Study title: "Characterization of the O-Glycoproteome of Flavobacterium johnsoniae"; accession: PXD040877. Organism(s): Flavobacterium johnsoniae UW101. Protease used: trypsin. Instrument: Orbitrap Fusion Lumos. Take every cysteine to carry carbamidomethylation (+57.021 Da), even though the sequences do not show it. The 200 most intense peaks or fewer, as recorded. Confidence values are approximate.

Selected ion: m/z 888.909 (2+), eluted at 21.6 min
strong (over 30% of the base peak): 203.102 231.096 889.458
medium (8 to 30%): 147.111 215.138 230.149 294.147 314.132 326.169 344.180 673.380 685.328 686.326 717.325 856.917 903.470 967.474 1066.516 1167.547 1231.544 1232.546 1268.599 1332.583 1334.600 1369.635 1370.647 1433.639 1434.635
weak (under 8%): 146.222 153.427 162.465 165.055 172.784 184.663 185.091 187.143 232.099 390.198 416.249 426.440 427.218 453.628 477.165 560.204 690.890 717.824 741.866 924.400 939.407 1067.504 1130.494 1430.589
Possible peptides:
#1 TELTTTM(diox)TEKESVM(ox)K (prob. 0.90)
Molecular formula: C71H125N17O31S2 | Backbone bonds with an ion: 8 of 14 | Source protein: Chromosome partitioning protein ParA (Fjoh_4571, A5FB50) | Protein's organism: Flavobacterium johnsoniae | Precursor neutral mass: 1775.803 Da | Order not fixed by the main ion series: T1-E2, T8-V13
Assigned peaks:
m/z 231.096: b2
m/z 203.102: a2
m/z 344.180: b3
m/z 856.917: prec-64^2
m/z 1167.547: y10-64
m/z 1268.599: y11-64
m/z 1369.635: y12-64
m/z 215.138: LT internal
m/z 294.147: y2
m/z 1332.583: y11
m/z 1231.544: y10
m/z 326.169: b3-18
m/z 1370.647: y12-64 iso1
m/z 230.149: y2-64
m/z 685.328: y12-64^2
m/z 903.470: y8-64
m/z 717.325: y12^2
m/z 147.111: y1
m/z 1232.546: y10 iso1
m/z 1434.635: y12 iso1
m/z 967.474: y8
m/z 1433.639: y12
m/z 673.380: y6-64
m/z 1130.494: y9
m/z 187.143: LT-28 internal
m/z 232.099: b2 iso1
m/z 717.824: y12^2 iso1
m/z 427.218: b4-18
m/z 416.249: y4-64